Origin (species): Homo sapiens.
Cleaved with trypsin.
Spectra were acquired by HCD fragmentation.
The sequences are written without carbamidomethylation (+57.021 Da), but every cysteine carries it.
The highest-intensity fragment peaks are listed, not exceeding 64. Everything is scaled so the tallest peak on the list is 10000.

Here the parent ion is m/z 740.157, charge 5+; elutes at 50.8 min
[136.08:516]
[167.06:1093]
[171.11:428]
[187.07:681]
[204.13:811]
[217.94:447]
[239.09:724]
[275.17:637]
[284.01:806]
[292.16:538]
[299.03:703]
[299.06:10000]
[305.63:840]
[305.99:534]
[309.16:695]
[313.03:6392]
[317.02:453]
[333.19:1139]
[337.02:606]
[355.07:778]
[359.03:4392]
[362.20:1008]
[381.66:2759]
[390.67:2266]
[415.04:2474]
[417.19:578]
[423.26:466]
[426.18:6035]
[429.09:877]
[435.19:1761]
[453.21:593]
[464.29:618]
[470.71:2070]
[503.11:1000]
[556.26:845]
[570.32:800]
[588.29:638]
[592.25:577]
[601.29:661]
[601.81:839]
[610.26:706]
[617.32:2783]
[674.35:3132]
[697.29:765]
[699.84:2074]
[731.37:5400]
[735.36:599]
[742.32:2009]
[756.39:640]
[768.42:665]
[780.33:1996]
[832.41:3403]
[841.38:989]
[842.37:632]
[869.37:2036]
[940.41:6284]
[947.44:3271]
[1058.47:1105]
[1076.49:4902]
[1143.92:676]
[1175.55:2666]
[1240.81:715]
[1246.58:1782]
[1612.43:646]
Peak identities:
171.11,internal GL
187.07,internal EG
204.13,y2
275.17,y3
305.63,b7++
309.16,y7++
362.20,y4
390.67,b9-H2O++
426.18,b10-H2O++
435.19,b10++
470.71,b11++
556.26,internal PLSEE
588.29,y13++
592.25,b7-H2O
610.26,b7
617.32,y7
674.35,y8
697.29,b8
731.37,y9
780.33,b9-H2O
832.41,y10
841.38,b18++
869.37,b10
940.41,b11
947.44,y11
1058.47,y12-H2O
1076.49,y12
1175.55,y13
1246.58,y14
Peptide matches:
1) GHGDTAASTAAPLSEEGEVTSGLQALAVEDTGGPSASAGK: high, 90%
Elemental formula: C152H246N44O63
Calculated monoisotopic mass: 3695.7398 Da
Neutral mass: 3695.749 Da
Order not shown by the fragments: G1-A7, T9-A10, P12-E18, V19-L26, P34-A36, G39-K40